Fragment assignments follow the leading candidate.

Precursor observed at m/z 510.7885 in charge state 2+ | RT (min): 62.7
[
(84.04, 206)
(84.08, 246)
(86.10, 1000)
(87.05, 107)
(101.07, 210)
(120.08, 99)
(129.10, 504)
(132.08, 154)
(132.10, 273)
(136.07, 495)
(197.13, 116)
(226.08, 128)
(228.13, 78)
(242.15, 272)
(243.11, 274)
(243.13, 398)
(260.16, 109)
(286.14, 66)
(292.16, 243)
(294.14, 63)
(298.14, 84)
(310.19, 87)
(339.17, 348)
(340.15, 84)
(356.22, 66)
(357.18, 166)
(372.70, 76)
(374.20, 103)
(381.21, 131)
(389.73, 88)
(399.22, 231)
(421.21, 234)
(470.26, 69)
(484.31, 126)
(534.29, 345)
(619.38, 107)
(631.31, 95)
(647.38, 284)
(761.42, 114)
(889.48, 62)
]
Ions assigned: 86.10 = imm. L/I; 136.07 = imm. Y; 243.13 = y2-NH3; 534.29 = b4; 647.38 = b5; 243.11 = NQ internal; 132.10 = y1; 242.15 = y2-H2O; 84.08 = imm. K-NH3; 292.16 = b2; 421.21 = b3; 101.07 = imm. Q; 84.04 = imm. E-H2O; 357.18 = y3-NH3; 381.21 = b6++; 484.31 = KELI internal; 761.42 = b6; 260.16 = y2; 87.05 = imm. N; 619.38 = a5; 374.20 = y3; 228.13 = IN internal; 372.70 = b6-NH3++; 470.26 = y4-NH3; 356.22 = ELI internal; 889.48 = b7
Hits:
1. YKELINQL [99%]
Bond coverage: 6 of 7; Protein's organism: Arabidopsis thaliana; Order not fixed by the main ion series: Y1-K2

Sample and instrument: Source organism: Arabidopsis thaliana. Digestion protease: trypsin. Fragmentation: HCD; instrument: Orbitrap Fusion.